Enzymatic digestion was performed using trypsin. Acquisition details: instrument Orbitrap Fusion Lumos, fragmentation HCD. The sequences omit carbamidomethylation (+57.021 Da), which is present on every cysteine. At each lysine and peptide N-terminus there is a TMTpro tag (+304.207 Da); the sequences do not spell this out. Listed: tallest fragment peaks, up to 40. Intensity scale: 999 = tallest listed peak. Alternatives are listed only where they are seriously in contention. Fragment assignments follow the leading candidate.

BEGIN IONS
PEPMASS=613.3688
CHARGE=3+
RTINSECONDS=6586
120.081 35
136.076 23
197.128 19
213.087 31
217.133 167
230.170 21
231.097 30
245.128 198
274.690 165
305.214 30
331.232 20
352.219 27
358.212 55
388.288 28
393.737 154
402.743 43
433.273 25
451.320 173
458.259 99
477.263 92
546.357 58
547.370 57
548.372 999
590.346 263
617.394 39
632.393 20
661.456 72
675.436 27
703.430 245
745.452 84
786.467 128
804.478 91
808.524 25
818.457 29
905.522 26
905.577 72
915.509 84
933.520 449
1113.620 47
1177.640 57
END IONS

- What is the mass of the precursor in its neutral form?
  1837.085 Da. Working: subtract the proton mass 1.00728 from the m/z, then multiply by 3.

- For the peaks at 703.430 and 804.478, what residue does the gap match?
  The spacing comes out at 101.048. That corresponds to threonine (T), residue mass 101.048.

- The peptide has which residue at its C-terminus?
  It is lysine (K).

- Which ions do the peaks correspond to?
  548.37: y2+
933.52: b6+
590.35: b3+
703.43: b4+
245.13: PF internal
451.32: y1+
217.13: PF-CO internal
274.69: y2++
786.47: b5-H2O+
477.26: b2+
804.48: b5+
915.51: b6-H2O+
905.58: y5+
661.46: y3+
1177.64: b8+
358.21: PFL internal
120.08: immonium F
213.09: TE-H2O internal
305.21: cleaved tag
231.10: TE internal
675.44: a4+
905.52: a6+
808.52: y4+
331.23: y3++

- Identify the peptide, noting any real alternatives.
  1) GDLITEPFLPK (prob. 0.99)

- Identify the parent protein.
  UDP-galactose translocator (SLC35A2, P78381), residues 378 to 388.

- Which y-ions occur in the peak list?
  y1, y2, y3, y4 and y5.